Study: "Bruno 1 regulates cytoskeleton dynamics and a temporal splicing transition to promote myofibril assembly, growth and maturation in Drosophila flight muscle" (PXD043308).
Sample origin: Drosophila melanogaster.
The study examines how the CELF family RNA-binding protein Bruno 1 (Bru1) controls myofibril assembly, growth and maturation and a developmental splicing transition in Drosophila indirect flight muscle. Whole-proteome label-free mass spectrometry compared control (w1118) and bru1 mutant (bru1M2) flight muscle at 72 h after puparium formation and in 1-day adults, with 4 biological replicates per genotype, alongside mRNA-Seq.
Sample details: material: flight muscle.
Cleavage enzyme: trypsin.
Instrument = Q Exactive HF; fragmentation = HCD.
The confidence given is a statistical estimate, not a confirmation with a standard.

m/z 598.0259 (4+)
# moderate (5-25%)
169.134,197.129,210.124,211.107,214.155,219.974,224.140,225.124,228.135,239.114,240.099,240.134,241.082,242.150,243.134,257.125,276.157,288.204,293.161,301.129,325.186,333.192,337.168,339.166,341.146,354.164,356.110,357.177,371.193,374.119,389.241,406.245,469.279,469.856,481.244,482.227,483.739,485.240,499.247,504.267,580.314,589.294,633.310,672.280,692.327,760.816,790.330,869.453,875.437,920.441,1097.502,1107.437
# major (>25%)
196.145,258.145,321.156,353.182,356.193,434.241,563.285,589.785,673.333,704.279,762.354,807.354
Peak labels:
  673.333 y6
  704.279 b13^2
  869.453 y8
  301.129 b2
  333.192 y2
  469.856 b13^3
  337.168 y6^2
  760.816 b14^2
Possible sequences: {"YHGGHGPHSTM[Oxidation]NDLPVPAGDWK": "uncertain"}
Observed mass: 2388.074 Da